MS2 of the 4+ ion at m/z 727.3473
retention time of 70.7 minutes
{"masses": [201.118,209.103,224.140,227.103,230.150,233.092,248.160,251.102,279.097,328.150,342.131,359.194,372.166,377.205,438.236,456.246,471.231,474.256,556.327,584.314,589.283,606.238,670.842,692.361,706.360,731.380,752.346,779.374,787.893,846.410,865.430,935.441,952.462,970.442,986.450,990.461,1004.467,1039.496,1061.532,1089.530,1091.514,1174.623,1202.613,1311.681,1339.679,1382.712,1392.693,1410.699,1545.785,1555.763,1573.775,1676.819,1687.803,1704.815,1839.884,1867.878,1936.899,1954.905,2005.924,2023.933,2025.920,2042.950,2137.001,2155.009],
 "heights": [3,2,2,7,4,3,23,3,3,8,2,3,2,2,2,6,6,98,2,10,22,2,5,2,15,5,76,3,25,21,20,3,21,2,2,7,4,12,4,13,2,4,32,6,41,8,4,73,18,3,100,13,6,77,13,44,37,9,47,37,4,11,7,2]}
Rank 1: GRQELFDSGVLHAYMYSSLYDPETK
Reliability: very high
Lower-ranked matches: none
Mass error: +0.3 ppm; Share of listed intensity explained: 88%; Bonds covered: 19 of 24; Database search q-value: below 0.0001; Protein: 3-phytase (SMACR_02975, A0A8S8ZYR7); Location: 254-278; Measured neutral mass: 2905.360 Da; Order not fixed by the main ion series: G1-E4, S8-G9, T24-K25
Identified fragments: 1573.775 (b14), 474.256 (y4), 1704.815 (b15), 752.346 (y6), 1410.699 (b13), 1867.878 (b16), 1339.679 (b12), 2023.933 (b18-H2O), 1936.899 (b17-H2O), 1202.613 (b11), 248.160 (y2), 589.283 (y5), 952.462 (y8), 846.410 (b7), 865.430 (y7), 1545.785 (a14), 1089.530 (b10), 1676.819 (a15), 1839.884 (a16), 1039.496 (y9), 2042.950 (y18-H2O), 584.314 (b5), 1954.905 (b17), 1382.712 (a13), 328.150 (int. PET), 990.461 (b9), 2137.001 (b19-H2O), 227.103 (int. PE), 1311.681 (a12), 456.246 (y4-H2O), 471.231 (b4), 1687.803 (b15-NH3), 731.380 (b6), 1061.532 (a10), 1174.623 (a11), 230.150 (y2-H2O), 1392.693 (b13-H2O), 935.441 (y8-NH3), 279.097 (int. YD), 251.102 (int. YS), 1555.763 (b14-H2O), 233.092 (int. YS-H2O), 359.194 (y3-H2O), 2155.009 (b19), 377.205 (y3), 372.166 (int. HAY), 209.103 (int. HA), 342.131 (int. DPE)

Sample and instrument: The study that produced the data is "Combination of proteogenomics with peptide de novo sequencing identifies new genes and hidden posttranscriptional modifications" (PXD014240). Organism: Sordaria macrospora. Experimental condition: strain: R19027 (wild type); genotype: wild type; genome: PRJNA391581; material: mycelium; time: 7 days; medium: BMM liquid medium; method: trypsin digestion, pH 8. Protease used: trypsin.